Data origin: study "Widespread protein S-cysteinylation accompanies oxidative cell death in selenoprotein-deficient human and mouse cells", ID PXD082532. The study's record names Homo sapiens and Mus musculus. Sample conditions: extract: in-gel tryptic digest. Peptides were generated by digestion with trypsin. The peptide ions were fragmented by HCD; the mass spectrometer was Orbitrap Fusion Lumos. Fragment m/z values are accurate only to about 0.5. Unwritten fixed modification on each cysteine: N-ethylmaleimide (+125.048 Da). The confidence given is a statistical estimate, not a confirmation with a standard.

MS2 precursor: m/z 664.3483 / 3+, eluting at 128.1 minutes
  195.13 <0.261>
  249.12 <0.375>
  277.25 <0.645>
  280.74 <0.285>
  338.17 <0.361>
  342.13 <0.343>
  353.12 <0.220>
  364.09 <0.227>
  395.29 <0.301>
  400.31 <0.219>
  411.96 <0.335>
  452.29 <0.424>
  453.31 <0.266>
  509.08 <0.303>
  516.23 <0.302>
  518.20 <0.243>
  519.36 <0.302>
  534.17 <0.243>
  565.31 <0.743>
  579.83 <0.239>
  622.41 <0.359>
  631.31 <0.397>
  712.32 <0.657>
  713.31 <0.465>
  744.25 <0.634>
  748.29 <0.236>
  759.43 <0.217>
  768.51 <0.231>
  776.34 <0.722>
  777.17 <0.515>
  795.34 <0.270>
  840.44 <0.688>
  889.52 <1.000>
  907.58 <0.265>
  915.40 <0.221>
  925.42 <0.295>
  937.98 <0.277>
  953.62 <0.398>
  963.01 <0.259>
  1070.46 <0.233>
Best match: YLLDGISYLLQM(ox)LNYR
Match confidence: 99%
Modified residues: oxidation on M12
Elemental formula: C92H143N21O26S
Calculated monoisotopic mass: 1990.0234 Da
Bonds covered: 9 of 15
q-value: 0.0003
Protein match: RAB7A-interacting MON1-CCZ1 complex subunit 1 (RIMOC1, A6NDU8)
Residues: 163-178
Organism: Homo sapiens
Order not shown by the fragments: Y1-L2, L3-D4, G5-Y8, Y15-R16
Ion assignments: a2 = 249.12; b2 = 277.25; y2 = 338.17; y3 = 452.29; y4 = 565.31; y5 = 712.32; y12^2 = 744.25; y6 = 840.44; b8 = 925.42; y7 = 953.62